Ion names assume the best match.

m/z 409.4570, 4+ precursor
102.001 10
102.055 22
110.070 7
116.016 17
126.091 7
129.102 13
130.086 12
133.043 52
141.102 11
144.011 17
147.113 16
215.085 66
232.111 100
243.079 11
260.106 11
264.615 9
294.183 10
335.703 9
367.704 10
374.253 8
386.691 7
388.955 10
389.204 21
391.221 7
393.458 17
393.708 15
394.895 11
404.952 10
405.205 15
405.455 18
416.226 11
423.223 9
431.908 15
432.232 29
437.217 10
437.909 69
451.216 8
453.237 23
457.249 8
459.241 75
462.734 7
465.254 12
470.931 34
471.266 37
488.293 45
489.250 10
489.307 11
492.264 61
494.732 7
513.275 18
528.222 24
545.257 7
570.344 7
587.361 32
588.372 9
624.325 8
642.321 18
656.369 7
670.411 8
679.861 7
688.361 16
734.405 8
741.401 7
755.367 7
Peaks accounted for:
147.113: y1 +K
374.253: y3 +RA
488.293: y4 +N
587.361: y5 +V
294.183: y5++
734.405: y6 +M(+15.99)
367.704: y6++
432.232: y7++ +E
489.250: y8++ +N
416.226: y10+++ +RI
688.361: y11++ +E
459.241: y11+++
492.264: y12+++ +V
260.106: b2 +C(+57.02)V
545.257: b4 +ER
386.691: b6++ +IN
451.216: b7++ +E
129.102: y1-H2O
130.086: y1-NH3
471.266: y4-NH3
570.344: y5-NH3
335.703: y6-CH4SO++
423.223: y7-H2O++
457.249: y8-CH4SO++
528.222: b4-NH3
264.615: b4-NH3++
133.043: a1
232.111: a2
393.458: parent-CH4SO++++
404.952: parent-H2O++++
405.205: parent-NH3++++
513.275: internal ERIN
102.055: imm. E
393.708: parent-CH4SO++++ M+1
405.455: parent-NH3++++ M+1
Shortlist:
- C(+57.02)VERINEM(+15.99)VNRAK (0.99)
Modifications: carbamidomethylation on C1 and oxidation on M8
Calculated mass: 1633.8028 Da
Bonds covered: 11 of 12
Protein: N-acetyl-D-glucosamine kinase (NAGK, Q9UJ70)
Position in protein: 45-57
Measured neutral mass: 1633.799 Da

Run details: Species: Homo sapiens. Protease for the digest: trypsin. Fragmentation type: HCD.